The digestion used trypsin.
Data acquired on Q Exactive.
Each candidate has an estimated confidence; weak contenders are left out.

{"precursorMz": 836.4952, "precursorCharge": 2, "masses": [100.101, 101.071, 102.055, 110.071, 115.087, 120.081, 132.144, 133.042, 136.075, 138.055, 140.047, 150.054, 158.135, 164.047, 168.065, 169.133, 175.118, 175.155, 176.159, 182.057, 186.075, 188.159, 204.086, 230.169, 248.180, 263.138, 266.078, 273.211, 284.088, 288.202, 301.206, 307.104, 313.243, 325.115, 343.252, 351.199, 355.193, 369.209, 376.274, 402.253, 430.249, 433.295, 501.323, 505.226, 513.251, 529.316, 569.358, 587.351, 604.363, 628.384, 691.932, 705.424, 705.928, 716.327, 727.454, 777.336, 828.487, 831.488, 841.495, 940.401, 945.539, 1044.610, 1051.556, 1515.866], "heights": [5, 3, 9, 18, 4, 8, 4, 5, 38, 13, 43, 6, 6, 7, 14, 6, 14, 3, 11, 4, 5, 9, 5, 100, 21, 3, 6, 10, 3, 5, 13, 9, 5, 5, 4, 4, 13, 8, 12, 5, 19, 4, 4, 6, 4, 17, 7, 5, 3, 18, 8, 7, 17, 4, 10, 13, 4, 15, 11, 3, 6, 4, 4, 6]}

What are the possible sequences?
[+229.1629]-AEVVVNPGGK[+229.1629]PF
Certainty: 99%
Also possible: n/a

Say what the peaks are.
{"E immonium": 102.055, "F immonium": 120.081, "tag ion": 230.169, "y2": 263.138, "a1": 273.211, "b1": 301.206, "a2": 402.253, "b2": 430.249, "a3": 501.323, "b3": 529.316, "PGGK[+229.1629] internal": 569.358, "b4": 628.384, "b10++": 705.424, "b5": 727.454, "y6": 831.488, "b6": 841.495, "y7": 945.539}